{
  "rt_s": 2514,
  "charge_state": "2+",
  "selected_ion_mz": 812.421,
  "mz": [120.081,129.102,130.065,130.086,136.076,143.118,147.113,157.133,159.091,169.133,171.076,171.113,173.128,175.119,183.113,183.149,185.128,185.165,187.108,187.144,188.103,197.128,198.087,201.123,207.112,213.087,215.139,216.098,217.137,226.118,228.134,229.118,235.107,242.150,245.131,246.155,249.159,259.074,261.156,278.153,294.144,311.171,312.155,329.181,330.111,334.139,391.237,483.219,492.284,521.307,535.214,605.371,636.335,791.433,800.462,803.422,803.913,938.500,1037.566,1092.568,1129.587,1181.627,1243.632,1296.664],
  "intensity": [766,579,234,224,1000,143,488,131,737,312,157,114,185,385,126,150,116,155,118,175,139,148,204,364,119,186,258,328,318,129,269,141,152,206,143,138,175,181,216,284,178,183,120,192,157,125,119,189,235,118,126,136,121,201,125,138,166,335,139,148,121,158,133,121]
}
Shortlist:
1. QSLNGSVFADITLMK | 0.90
PTMs: none; Chemical formula: C71H118N18O23S; Calculated mass: 1622.8338 Da; Explained intensity: 38%; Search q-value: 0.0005; Precursor neutral mass: 1622.827 Da; Residues the ladder does not order: Q1-S2, G5-S6, A9-D10
Ions assigned: 147.113 y1 | 278.153 y2 | 391.237 y3 | 492.284 y4 | 605.371 y5 | 791.433 y7 | 938.500 y8 | 1037.566 y9 | 1181.627 y11 | 216.098 b2 | 329.181 b3 | 129.102 y1-H2O | 130.086 y1-NH3 | 198.087 b2-H2O | 311.171 b3-H2O | 312.155 b3-NH3 | 483.219 b5-NH3 | 188.103 a2 | 803.422 p-H2O++ | 803.913 p-NH3++ | 334.139 int(FAD) | 120.081 imm F

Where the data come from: Proteins were subjected to digestion with trypsin. Mass spectrometer: Q Exactive. Fragmentation method: HCD.